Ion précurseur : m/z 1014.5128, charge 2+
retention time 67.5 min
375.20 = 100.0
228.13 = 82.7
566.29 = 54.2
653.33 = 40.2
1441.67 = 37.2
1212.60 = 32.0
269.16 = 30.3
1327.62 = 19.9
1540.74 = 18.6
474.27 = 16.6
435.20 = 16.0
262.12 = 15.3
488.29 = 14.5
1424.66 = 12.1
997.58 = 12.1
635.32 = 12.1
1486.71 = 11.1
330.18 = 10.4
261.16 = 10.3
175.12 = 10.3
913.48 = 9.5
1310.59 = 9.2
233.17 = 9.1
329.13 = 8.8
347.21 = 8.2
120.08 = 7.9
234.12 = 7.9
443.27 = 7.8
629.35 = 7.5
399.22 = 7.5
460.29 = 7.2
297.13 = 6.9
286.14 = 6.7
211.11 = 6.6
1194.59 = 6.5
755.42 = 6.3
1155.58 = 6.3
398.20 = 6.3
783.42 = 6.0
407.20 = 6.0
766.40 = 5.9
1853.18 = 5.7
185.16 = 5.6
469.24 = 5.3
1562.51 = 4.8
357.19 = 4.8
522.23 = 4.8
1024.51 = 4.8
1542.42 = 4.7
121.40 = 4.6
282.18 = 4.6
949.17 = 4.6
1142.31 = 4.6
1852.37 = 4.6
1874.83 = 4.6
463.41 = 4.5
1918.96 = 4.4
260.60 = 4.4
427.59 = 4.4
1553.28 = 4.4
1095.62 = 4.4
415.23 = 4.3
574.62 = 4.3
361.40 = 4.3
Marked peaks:
- 269.16: y2 +HI
- 398.20: y3 +E
- 469.24: y4 +A
- 566.29: y5 +P
- 653.33: y6 +S
- 766.40: y7 +L
- 913.48: y8 +F
- 1155.58: y11 +GGQ
- 1212.60: y12 +G
- 1327.62: y13 +N[Deamidated]
- 1441.67: y14 +N
- 1540.74: y15 +V
- 228.13: b2 +IN
- 375.20: b3 +F
- 488.29: b4 +L
- 635.32: y6-H2O
- 1024.51: y9-NH3
- 1194.59: y12-H2O
- 1310.59: y13-NH3
- 211.11: b2-NH3
- 357.19: b3-H2O
- 347.21: a3
- 460.29: a4
- 233.17: int(FL-CO)
- 234.12: int(NF-CO)
- 261.16: int(FL)
- 262.12: int(NF)
- 435.20: int(PAEH)
- 474.27: int(NFLV)
- 120.08: imm(F)
Putative peptide: INFLVNN[Deamidated]GGGQFLSPAEHI
Conf.: firm
Chemical formula: C92H138N24O28 | Precursor mass error: -0.1 ppm | Explained intensity: 74% | Protein's organism: Homo sapiens | Measured neutral mass: 2027.011 Da | Order taken from the database: I1-N2, G9-Q11, H18-I19

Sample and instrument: Sample species: Homo sapiens. Sample details: clinical group: histologically normal; time: adult; material: CD4+ T cells; extract: basic reversed-phase peptide fractionation; method: basic reversed-phase fractionation, LTQ Orbitrap Elite; fraction: 13. Precursors were fragmented using HCD.